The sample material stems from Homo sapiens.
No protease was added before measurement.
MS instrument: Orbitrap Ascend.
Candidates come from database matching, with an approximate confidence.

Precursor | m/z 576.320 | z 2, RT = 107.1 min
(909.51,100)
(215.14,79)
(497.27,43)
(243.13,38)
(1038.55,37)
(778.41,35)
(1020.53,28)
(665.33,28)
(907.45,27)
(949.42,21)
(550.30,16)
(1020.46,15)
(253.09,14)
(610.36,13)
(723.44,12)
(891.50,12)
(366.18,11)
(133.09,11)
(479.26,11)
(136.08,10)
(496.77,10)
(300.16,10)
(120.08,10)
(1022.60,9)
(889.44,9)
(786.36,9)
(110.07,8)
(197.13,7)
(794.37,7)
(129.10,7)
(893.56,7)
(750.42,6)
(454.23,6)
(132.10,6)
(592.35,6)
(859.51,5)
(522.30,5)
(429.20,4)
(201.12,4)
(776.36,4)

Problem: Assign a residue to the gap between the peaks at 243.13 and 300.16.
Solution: Subtraction gives 57.03, which matches the residue mass of glycine (G) (57.02).

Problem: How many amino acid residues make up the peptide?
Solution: A total of 10 residues.

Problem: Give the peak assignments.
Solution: 132.10: y1 | 497.27: y4 | 610.36: y5 | 723.44: y6 | 909.51: y8 | 1038.55: y9 | 243.13: b2 | 300.16: b3 | 429.20: b4 | 907.45: b8 | 454.23: b8++ | 1020.53: b9 | 479.26: y4-H2O | 592.35: y5-H2O | 891.50: y8-H2O | 889.44: b8-H2O | 215.14: a2 | 253.09: internal HD | 366.18: internal IHD | 110.07: immonium H

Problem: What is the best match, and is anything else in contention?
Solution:
1. LEGELIHDLL - 99%